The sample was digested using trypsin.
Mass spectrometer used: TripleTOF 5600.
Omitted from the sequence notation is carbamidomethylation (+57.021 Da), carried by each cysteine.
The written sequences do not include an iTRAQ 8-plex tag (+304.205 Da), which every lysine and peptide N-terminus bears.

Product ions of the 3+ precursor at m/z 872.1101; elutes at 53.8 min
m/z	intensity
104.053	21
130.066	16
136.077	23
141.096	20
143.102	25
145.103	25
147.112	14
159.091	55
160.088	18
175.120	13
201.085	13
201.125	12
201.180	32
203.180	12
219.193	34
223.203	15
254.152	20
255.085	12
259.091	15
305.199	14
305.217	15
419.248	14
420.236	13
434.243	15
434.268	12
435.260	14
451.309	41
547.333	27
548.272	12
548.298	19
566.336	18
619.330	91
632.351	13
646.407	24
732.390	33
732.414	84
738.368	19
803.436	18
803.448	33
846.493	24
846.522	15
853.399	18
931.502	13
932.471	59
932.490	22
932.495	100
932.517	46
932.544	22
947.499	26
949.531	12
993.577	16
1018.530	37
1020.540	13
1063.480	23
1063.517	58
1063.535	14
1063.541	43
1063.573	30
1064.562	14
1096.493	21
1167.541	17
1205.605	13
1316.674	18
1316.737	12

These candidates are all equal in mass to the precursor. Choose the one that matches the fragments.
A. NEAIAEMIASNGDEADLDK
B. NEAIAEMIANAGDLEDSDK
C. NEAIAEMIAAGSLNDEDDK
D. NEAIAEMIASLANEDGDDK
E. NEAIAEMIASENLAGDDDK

D
Count the b and y ions that match: 9 for A, 9 for B, 9 for C, 11 for D and 9 for E.

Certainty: high, 99%
Assigned peaks: 932.495 b6 | 619.330 b3 | 732.414 b4 | 1063.541 b7 | 451.309 y1 | 803.448 b5 | 1096.493 y7 | 104.053 imm. M | 548.298 b2 | 566.336 y2 | 853.399 y5 | 1316.674 b10-H2O | 1167.541 y8 | 419.248 b1